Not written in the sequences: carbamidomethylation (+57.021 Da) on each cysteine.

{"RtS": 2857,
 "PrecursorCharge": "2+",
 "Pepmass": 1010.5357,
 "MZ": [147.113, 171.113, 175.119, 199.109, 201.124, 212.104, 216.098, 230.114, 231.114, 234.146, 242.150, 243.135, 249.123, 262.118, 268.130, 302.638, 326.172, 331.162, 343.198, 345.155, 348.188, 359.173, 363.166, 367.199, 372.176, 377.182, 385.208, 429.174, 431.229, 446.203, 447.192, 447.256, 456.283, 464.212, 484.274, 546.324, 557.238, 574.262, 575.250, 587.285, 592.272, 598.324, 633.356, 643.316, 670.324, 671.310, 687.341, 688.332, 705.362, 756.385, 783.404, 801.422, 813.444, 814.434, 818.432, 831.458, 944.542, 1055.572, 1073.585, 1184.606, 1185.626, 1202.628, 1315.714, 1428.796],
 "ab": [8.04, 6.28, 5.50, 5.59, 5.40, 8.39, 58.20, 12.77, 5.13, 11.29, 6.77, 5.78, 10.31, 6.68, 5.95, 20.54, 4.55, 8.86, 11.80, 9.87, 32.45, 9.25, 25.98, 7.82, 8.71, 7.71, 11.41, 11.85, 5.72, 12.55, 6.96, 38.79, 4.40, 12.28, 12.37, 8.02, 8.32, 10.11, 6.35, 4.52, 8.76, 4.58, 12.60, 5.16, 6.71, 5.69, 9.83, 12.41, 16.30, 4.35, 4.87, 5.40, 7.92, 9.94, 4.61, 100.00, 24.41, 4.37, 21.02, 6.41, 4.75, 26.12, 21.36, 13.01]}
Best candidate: TNFTQLLEELPTSVVNSK
ID confidence: high, 99%
Alternatives: none found
Modified residues: none; Molecular formula: C89H146N22O31; Precursor error: +2.2 ppm; Intensity explained: 86%; Bonds covered: 15 of 17; Species: Echinococcus multilocularis; Order not shown by the fragments: T1-N2, P11-T12
Annotation:
y1	147.113
y2	234.146
y3	348.188
y4	447.256
y5	546.324
y6	633.356
y8	831.458
y9	944.542
y10	1073.585
y11	1202.628
y12	1315.714
y13	1428.796
b2	216.098
b3	363.166
b4	464.212
b5	592.272
b6	705.362
y3-NH3	331.162
y8-H2O	813.444
y8-NH3	814.434
y10-H2O	1055.572
y11-H2O	1184.606
b3-H2O	345.155
b4-H2O	446.203
b4-NH3	447.192
b5-H2O	574.262
b5-NH3	575.250
b6-H2O	687.341
b6-NH3	688.332
b7-NH3	801.422
internal PT-CO	171.113
internal PT	199.109
internal TQ-H2O	212.104
internal TQ	230.114
internal FT-H2O	231.114
internal QL	242.150
internal LE	243.135
internal FT	249.123
internal NF	262.118
internal TQL	343.198
internal FTQ-H2O	359.173
internal LEE	372.176
internal FTQ	377.182
internal PTSV	385.208
internal TQLL	456.283
internal QLLE	484.274
internal PTSVVN	598.324

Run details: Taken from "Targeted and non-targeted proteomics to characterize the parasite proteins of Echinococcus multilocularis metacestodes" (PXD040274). The sample was obtained from Echinococcus multilocularis. Recorded for this sample: material: metacestode vesicle tissue; method: nanoLC C18, Q Exactive, data-dependent label-free. Peptides were generated by digestion with trypsin. Fragmentation = HCD.